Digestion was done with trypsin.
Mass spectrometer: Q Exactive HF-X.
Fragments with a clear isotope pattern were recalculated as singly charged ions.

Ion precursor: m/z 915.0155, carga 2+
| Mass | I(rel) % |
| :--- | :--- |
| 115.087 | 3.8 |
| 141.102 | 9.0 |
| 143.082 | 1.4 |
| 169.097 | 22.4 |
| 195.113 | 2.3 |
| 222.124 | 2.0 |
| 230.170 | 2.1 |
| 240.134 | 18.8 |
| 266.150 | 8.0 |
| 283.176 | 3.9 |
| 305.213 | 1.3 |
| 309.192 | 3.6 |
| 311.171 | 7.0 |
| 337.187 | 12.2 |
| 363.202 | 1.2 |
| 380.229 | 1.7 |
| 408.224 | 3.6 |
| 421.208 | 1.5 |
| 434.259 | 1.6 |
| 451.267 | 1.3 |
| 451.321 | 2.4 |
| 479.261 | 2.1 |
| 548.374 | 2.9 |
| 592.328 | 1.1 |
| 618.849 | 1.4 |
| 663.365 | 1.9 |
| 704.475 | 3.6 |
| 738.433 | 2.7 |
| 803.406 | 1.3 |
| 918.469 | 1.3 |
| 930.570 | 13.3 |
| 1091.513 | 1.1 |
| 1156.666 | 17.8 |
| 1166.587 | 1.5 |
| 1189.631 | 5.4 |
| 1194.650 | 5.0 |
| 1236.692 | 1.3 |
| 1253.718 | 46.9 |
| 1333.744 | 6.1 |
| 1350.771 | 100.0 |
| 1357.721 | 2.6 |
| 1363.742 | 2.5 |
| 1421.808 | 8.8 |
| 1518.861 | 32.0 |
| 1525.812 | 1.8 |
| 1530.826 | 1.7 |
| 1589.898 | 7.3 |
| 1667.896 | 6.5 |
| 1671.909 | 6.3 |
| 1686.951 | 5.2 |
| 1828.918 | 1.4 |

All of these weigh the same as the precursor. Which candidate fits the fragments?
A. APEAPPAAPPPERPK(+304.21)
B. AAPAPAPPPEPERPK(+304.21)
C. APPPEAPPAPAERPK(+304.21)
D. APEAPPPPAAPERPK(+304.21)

B, sequence AAPAPAPPPEPERPK(+304.21). How many b and y ions match? 5 for A, 16 for B, 6 for C and 5 for D.

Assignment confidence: 0.99
Peak identities:
y9: 1350.77
y8: 1253.72
y11: 1518.86
internal-AP: 169.10
b3: 240.13
y7: 1156.67
y5: 930.57
internal-APAP: 337.19
internal-AP-CO: 141.10
y10: 1421.81
internal-PAP: 266.15
y12: 1589.90
b4: 311.17
y9-NH3: 1333.74
y13: 1686.95
a4: 283.18
a2: 115.09
y3: 704.48
b5: 408.22
y2: 548.37
y1: 451.32
internal-PP: 195.11
b6: 479.26
b3-H2O: 222.12
a5: 380.23
internal-PPPE: 421.21
y8-NH3++: 618.85
b2: 143.08
tag ion: 305.21
a6: 451.27
y8-NH3: 1236.69
internal-PAPP: 363.20